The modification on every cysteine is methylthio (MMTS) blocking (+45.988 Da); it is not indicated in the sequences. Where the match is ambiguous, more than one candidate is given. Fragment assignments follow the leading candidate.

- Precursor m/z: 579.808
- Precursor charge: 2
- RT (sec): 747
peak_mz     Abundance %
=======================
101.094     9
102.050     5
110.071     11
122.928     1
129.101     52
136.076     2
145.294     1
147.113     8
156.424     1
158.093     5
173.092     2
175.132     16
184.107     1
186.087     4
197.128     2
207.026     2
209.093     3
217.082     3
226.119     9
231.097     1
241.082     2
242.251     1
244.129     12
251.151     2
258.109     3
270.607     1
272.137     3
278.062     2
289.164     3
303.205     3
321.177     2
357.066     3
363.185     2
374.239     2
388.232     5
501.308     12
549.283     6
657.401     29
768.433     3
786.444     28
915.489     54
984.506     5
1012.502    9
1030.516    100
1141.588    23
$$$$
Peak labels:
y2 +NR 289.164
y3 +V 388.232
y4 +I 501.308
y6 +GV 657.401
y7 +E 786.444
y8 +E 915.489
y9 +N[Deamidated] 1030.516
b2 +KN[Deamidated] 244.129
b9 984.506
y1-NH3 158.093
y2-NH3 272.137
y7-H2O 768.433
y9-H2O 1012.502
b2-H2O 226.119
Peptide call: KN[Deamidated]EEGVIVNR
ID confidence: near certain
Molecular formula: C48H83N15O18
Theoretical neutral mass: 1157.6041 Da
Matched intensity: 61%
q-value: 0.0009
Precursor neutral mass: 1157.601 Da

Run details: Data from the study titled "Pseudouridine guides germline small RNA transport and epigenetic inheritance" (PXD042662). Organism: Arabidopsis thaliana. The study asks whether pseudouridine marks inherited germline small RNAs in Arabidopsis and mouse. This proteomics part immunoprecipitates GFP-tagged NHP2, a cofactor of the pseudouridine synthase DKC1, from Arabidopsis plants and compares it with control immunoprecipitations from wild-type Col-0 plants to find interacting proteins such as Argonautes. Sample details: extract: anti-GFP immunoprecipitation. The peptides result from digestion with trypsin. The instrument in this experiment was Orbitrap Exploris 480.